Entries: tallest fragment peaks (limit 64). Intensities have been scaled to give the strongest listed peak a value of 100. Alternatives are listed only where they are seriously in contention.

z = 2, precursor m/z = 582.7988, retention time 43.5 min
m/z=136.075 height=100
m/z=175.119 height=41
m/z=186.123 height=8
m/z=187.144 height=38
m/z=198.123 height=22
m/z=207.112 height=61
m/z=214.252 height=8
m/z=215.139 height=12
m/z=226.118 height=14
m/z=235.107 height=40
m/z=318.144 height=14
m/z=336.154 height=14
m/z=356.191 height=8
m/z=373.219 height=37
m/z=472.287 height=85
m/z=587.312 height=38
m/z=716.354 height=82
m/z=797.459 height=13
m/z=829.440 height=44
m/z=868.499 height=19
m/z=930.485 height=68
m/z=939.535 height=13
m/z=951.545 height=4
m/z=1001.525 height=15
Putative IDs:
1. YATLEDVPTR (secure)
Calculated mass: 1163.5823 Da | Precursor error: +0.7 ppm | Order not shown by the fragments: P8-T9
Assigned peaks: [(136.08, "Imm-Y"), (175.12, "y(1)"), (187.14, "TL-CO internal"), (207.11, "a(2)"), (215.14, "TL internal"), (235.11, "b(2)"), (318.14, "b(3)-H2O"), (336.15, "b(3)"), (356.19, "y(3)-NH3"), (373.22, "y(3)"), (472.29, "y(4)"), (587.31, "y(5)"), (716.35, "y(6)"), (829.44, "y(7)"), (930.49, "y(8)"), (1001.53, "y(9)")]

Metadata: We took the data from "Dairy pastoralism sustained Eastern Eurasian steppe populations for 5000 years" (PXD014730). Sample conditions: organism: Homo sapiens (ancient); material: dental calculus; extract: demineralized, SP3 protein extraction. The digest was prepared with trypsin. Tandem mass spectra were obtained on Q Exactive.